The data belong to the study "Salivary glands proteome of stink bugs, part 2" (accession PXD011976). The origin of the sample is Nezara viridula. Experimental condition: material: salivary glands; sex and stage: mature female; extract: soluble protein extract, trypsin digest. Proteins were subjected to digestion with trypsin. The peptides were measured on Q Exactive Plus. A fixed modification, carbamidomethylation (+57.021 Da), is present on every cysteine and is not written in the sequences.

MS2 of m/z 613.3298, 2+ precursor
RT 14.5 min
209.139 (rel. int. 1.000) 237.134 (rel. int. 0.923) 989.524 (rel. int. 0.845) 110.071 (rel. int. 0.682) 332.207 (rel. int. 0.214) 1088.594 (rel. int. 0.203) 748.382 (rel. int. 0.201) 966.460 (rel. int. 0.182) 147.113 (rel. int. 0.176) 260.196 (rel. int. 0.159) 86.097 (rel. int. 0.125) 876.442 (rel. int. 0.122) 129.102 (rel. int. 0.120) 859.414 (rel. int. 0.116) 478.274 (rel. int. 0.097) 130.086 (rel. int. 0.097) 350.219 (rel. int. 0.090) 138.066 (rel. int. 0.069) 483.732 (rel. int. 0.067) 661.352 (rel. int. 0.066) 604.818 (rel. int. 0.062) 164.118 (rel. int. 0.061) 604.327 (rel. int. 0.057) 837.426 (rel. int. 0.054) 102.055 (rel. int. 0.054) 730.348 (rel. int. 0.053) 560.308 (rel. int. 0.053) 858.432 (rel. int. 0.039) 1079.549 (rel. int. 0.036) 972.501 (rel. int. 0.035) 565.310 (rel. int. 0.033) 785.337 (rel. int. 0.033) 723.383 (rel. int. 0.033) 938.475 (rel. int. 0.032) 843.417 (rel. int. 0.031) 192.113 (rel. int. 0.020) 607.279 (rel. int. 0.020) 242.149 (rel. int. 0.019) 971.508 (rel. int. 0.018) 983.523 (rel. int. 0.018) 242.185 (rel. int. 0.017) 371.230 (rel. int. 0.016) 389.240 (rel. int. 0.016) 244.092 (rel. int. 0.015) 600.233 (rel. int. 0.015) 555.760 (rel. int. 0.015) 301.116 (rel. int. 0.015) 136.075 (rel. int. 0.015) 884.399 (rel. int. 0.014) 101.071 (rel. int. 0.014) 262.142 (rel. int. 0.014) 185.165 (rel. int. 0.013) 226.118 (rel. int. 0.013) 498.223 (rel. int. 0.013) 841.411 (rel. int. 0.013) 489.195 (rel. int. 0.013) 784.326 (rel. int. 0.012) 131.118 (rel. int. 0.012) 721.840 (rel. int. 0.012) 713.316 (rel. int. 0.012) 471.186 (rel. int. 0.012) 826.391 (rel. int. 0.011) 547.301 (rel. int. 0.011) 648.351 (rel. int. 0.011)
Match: HVLQSTGNELK (very high)
PTMs: none | Precursor mass error: -1.0 ppm | Matched intensity: 92% | Bond coverage: 10 of 10 | Source protein: Major facilitator superfamily (MFS) profile domain-containing protein (NEZAVI_LOCUS5129, A0A9P0E691) | Position in protein: 226-236 | Taxon: Nezara viridula | Residues whose order the peaks leave open: none
Matched peaks:
y1 147.113
y2 260.196
y3 389.240
y5 560.308
y6 661.352
y7 748.382
y8 876.442
y9 989.524
y10 1088.594
b2 237.134
b3 350.219
b4 478.274
b5 565.310
b7 723.383
b8 837.426
b9 966.460
b9²⁺ 483.732
b10 1079.549
y1-H2O 129.102
y1-NH3 130.086
y2-H2O 242.185
y3-H2O 371.230
y8-H2O 858.432
y8-NH3 859.414
y9-H2O 971.508
y9-NH3 972.501
b3-H2O 332.207
b5-H2O 547.301
b6-H2O 648.351
a2 209.139
a9 938.475
prec-H2O²⁺ 604.327
prec-NH3²⁺ 604.818
int LQ 242.149
int NE 244.092
int GNE 301.116
imm(L/I) 86.097
imm(Q) 101.071
imm(E) 102.055
imm(H) 110.071